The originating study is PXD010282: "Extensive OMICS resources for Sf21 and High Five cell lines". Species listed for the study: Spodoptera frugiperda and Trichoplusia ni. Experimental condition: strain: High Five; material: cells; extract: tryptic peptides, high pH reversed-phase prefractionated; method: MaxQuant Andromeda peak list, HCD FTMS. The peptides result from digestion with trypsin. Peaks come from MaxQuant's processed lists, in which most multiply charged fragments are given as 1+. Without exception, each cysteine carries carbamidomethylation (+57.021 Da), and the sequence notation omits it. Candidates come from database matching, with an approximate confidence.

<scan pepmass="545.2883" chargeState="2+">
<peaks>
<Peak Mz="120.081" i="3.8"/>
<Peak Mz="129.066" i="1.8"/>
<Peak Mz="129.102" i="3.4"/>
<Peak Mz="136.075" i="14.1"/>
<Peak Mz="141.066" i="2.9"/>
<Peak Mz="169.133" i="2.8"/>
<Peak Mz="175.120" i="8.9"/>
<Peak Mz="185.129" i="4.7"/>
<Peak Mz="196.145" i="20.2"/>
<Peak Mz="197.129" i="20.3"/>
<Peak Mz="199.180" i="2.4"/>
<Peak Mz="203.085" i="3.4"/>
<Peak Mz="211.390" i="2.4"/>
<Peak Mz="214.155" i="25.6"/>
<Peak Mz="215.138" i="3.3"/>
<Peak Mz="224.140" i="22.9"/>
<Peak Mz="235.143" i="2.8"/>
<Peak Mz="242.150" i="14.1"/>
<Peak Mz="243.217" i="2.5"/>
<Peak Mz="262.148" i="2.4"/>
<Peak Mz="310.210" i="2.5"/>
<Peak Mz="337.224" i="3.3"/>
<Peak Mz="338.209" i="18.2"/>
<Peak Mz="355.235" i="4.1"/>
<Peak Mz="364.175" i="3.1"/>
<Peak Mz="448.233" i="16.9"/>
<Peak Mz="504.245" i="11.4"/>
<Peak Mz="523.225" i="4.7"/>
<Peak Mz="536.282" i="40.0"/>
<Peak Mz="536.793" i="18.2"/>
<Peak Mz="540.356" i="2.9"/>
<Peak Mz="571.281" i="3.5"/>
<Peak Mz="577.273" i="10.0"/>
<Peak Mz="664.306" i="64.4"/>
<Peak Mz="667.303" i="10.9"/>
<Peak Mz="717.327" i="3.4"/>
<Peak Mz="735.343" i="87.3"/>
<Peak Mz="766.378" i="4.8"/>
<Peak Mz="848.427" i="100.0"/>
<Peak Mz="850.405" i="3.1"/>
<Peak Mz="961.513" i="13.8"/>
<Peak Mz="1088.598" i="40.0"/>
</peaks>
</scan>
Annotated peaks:
175.12 → y1
262.15 → y2
448.23 → y3
577.27 → y4
664.31 → y5
735.34 → y6
848.43 → y7
961.51 → y8
242.15 → b2
355.24 → b3
717.33 → y6-H2O
224.14 → b2-H2O
337.22 → b3-H2O
338.21 → b3-NH3
214.16 → a2
536.28 → parent-H2O^2
185.13 → internal LA
Peptide call: QLLASEWSR
Confidence: firm
Modifications: none; Chemical formula: C48H76N14O15; Mass error: +0.5 ppm; Cleavages seen: 8 of 8; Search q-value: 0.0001; Order not shown by the fragments: none